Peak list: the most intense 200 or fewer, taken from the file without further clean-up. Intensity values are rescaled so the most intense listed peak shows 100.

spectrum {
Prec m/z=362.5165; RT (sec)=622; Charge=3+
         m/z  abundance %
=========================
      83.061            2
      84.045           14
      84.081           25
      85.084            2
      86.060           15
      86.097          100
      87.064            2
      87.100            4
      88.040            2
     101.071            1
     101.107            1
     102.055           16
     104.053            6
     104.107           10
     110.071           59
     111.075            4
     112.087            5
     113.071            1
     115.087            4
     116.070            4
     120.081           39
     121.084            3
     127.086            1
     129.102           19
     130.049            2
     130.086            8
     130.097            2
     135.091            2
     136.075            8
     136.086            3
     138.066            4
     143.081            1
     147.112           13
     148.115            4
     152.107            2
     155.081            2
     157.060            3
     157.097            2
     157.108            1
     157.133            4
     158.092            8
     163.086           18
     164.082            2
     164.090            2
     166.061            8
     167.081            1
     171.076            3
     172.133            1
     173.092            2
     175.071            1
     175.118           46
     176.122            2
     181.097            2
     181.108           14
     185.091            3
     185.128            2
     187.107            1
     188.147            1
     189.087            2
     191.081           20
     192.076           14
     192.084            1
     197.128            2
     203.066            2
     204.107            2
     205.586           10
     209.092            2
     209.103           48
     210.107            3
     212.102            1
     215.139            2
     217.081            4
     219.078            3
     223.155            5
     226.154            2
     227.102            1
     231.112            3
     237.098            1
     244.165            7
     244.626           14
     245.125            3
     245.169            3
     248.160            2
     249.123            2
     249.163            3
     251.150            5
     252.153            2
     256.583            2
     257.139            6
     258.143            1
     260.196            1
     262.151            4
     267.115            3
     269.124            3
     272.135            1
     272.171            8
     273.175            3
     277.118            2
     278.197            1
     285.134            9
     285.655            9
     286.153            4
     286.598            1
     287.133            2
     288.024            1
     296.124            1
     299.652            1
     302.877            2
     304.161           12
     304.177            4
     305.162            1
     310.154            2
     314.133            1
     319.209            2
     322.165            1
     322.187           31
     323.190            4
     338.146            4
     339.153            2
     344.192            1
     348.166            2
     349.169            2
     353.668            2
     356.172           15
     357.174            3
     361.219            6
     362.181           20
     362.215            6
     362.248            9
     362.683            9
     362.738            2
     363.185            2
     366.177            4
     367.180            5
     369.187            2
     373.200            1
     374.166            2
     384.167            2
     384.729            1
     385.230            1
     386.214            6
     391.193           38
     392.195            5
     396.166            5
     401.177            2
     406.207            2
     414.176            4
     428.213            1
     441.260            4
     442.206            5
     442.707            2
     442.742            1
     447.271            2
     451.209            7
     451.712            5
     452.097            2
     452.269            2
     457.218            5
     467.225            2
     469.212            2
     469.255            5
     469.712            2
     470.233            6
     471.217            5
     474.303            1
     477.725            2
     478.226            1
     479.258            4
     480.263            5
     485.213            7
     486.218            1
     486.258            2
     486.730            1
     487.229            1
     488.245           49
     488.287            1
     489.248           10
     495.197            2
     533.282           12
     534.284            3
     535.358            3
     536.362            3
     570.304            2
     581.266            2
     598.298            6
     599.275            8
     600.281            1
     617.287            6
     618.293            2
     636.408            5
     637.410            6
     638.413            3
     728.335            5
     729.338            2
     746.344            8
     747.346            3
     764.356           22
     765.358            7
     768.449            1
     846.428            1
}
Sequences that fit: {"LAHFEPSQ[Deamidated]R": "99%"}
PTMs: deamidation on Q8 | Chemical formula: C48H72N14O15 | Mass error: -2.3 ppm | Bond coverage: 8 of 8 | From protein: ATP-dependent RNA helicase A (Dhx9, O70133) | Residues: 317-325 | Protein's organism: Mus musculus | Residues whose order the peaks leave open: none
Fragment matches: 175.118 y1, 304.161 y2, 391.193 y3, 488.245 y4, 244.626 y4^2, 617.287 y5, 764.356 y6, 451.209 y7^2, 486.730 y8^2, 185.128 b2, 322.187 b3, 469.255 b4, 598.298 b5, 299.652 b5^2, 157.108 y1-18, 158.092 y1-17, 287.133 y2-17, 374.166 y3-17, 470.233 y4-18, 471.217 y4-17, 599.275 y5-18, 746.344 y6-18, 442.206 y7-18^2, 477.725 y8-18^2, 304.177 b3-18, 157.133 a2, 441.260 a4, 570.304 a5, 157.097 PS-28 internal, 167.081 PS-18 internal, 181.108 AH-28 internal, 185.091 PS internal, 189.087 SQ[Deamidated]-28 internal, 209.092 EP-18 internal, 209.103 AH internal, 217.081 SQ[Deamidated] internal, 227.102 EP internal, 249.123 FE-28 internal, 257.139 HF-28 internal, 277.118 FE internal, 285.134 HF internal, 296.124 EPS-18 internal, 314.133 EPS internal, 356.172 AHF internal, 396.166 HFE-18 internal, 414.176 HFE internal, 485.213 AHFE internal, 84.045 immonium E-18, 86.097 immonium L/I, 102.055 immonium E, 110.071 immonium H, 112.087 immonium R-17, 120.081 immonium F, 87.100 immonium L/I 13C, 111.075 immonium H 13C, 121.084 immonium F 13C, 176.122 y1 13C, 210.107 AH internal 13C, 245.125 y4^2 13C, 258.143 HF-28 internal 13C, 305.162 y2 13C, 323.190 b3 13C, 357.174 AHF internal 13C, 392.195 y3 13C, 442.707 y7-18^2 13C, 451.712 y7^2 13C, 478.226 y8-18^2 13C, 486.218 AHFE internal 13C, 487.229 y8^2 13C, 489.248 y4 13C, 600.281 y5-18 13C, 618.293 y5 13C, 747.346 y6-18 13C, 765.358 y6 13C

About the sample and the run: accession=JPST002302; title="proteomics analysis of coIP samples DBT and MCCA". The sample was taken from Mus musculus. Conditions of this sample: treatment: anti-MCCA antibody pull-down. Proteins were subjected to digestion with trypsin. Precursors were fragmented using HCD; instrument: Q Exactive.